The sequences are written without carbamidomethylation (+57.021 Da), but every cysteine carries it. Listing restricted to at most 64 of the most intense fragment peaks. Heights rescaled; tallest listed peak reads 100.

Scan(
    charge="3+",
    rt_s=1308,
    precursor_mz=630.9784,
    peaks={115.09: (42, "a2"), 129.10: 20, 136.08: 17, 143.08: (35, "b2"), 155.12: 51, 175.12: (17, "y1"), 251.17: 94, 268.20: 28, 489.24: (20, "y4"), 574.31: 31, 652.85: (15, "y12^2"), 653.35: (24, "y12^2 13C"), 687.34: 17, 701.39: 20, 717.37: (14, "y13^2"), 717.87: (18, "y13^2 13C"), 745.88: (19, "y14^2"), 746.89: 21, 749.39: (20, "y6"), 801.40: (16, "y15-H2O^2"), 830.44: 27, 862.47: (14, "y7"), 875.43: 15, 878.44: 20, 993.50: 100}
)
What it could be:
  AAEEGEGAADKLFIQEGR [good]
Mods: none
Formula: C80H127N23O30
Theoretical neutral mass: 1889.9119 Da
Precursor neutral mass: 1889.913 Da

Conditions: Sample conditions: material: biological traces on historical clothing; extract: SDS-PAGE single band, trypsin digest. The digestion used trypsin. Recorded on Orbitrap Astral.